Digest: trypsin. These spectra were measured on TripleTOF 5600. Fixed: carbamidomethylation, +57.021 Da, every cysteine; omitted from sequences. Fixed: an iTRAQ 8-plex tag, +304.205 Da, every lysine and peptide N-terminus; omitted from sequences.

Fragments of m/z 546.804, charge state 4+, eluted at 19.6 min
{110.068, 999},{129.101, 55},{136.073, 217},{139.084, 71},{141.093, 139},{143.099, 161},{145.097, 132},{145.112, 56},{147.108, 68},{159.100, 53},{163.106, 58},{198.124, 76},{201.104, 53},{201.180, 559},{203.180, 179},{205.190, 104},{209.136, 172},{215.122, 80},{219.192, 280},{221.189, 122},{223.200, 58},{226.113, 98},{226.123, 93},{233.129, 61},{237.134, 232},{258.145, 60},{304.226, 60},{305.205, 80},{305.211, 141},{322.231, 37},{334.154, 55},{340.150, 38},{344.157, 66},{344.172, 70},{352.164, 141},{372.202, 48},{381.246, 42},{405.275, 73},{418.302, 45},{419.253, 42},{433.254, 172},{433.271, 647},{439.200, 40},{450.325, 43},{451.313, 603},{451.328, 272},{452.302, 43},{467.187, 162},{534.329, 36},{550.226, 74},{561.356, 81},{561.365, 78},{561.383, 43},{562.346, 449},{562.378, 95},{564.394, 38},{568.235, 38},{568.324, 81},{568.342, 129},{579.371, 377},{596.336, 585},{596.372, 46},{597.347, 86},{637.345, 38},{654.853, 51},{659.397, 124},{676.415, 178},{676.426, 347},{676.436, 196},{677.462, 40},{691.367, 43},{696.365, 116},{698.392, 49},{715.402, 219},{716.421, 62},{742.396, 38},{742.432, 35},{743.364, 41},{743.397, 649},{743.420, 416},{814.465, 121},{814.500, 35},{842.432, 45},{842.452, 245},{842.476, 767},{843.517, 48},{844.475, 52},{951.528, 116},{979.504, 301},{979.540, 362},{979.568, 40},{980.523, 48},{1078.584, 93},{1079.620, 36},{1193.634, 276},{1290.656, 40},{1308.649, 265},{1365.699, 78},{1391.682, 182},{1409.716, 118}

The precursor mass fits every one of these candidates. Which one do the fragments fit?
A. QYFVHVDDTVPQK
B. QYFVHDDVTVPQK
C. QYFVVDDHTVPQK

Candidate A. Matched fragment ions of the b and y series: 12 for A, 10 for B and 9 for C.

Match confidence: very high, 99%
Ion assignments:
* 451.31 = y1
* 579.37 = y2
* 676.43 = y3
* 433.27 = b1
* 596.34 = b2
* 743.40 = b3
* 842.48 = b4
* 979.54 = b5
* 1078.58 = b6
* 1193.63 = b7
* 1308.65 = b8
* 1409.72 = b9
* 561.37 = y2-H2O
* 562.35 = y2-NH3
* 659.40 = y3-NH3
* 1290.66 = b8-H2O
* 1391.68 = b9-H2O
* 405.28 = a1
* 568.34 = a2
* 715.40 = a3
* 951.53 = a5
* 237.13 = internal-VH
* 467.19 = internal-HVDD
* 136.07 = imm(Y)
* 305.21 = whole tag